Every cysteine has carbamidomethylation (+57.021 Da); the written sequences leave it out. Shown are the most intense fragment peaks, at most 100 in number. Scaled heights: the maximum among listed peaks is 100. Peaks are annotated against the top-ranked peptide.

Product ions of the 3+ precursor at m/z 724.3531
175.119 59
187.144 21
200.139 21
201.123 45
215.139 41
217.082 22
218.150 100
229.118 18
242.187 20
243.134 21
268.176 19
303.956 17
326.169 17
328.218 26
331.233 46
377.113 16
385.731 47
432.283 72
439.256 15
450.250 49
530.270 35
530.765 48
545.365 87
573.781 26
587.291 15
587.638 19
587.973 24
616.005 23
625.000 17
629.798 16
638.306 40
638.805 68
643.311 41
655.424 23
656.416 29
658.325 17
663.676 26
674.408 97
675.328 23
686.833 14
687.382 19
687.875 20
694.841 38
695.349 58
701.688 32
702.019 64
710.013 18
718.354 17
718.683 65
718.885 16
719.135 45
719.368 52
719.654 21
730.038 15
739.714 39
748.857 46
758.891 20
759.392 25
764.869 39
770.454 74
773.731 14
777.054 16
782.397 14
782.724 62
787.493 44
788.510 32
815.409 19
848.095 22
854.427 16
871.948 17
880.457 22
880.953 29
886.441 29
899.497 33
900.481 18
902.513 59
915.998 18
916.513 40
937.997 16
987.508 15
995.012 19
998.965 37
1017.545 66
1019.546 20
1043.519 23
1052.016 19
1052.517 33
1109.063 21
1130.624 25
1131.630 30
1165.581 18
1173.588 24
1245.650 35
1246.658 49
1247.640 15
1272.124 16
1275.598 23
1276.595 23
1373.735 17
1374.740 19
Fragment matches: -
Candidate: unidentified

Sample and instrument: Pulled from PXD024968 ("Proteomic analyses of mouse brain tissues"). The sample derives from Mus musculus. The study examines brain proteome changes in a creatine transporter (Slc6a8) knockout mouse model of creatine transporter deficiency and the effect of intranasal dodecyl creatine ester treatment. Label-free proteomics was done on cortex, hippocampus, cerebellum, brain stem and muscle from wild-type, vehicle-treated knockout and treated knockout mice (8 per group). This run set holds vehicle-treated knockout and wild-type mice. The proteins underwent trypsin digestion. For these measurements the instrument was Q Exactive HF and fragmentation was done by HCD.